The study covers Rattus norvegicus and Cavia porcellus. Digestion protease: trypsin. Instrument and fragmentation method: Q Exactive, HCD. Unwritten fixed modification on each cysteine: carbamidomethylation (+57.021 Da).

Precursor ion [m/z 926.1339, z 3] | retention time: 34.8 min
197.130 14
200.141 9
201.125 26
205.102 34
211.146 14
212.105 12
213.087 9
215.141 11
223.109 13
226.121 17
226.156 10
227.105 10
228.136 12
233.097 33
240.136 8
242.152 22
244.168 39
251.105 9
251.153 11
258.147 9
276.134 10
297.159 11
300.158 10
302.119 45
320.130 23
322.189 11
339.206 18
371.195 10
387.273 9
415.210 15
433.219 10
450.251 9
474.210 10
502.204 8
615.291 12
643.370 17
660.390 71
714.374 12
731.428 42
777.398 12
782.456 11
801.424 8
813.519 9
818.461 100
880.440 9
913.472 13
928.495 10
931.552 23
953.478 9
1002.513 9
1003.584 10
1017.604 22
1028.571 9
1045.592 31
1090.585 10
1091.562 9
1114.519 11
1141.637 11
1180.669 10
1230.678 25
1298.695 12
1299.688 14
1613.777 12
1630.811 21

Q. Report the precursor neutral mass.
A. (m/z − 1.00728) × 3 = 2775.380 Da.

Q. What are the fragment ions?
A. 200.141 is NL-28 internal, 201.125 is SI internal, 205.102 is a2, 211.146 is PL internal, 223.109 is SY-28 internal, 228.136 is NL internal, 233.097 is b2, 242.152 is LQ internal, 251.105 is SY internal, 251.153 is HL internal, 302.119 is b3-18, 320.130 is b3, 322.189 is y2, 339.206 is PLQ internal, 415.210 is b4-18, 433.219 is b4, 450.251 is y3, 643.370 is y5-17, 660.390 is y5, 731.428 is y6, 801.424 is y7-17, 818.461 is y7, 931.552 is y8, 1028.571 is y9-17, 1045.592 is y9, 1230.678 is y11, 1613.777 is y15-17, 1630.811 is y15

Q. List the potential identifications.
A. TMSIVSYNHLGNNDGQNLSAPLQFR
Estimated probability: 0.99

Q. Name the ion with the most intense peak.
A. The peak at m/z 818.461 is y7: the last 7 residues (SAPLQFR), charge 1+.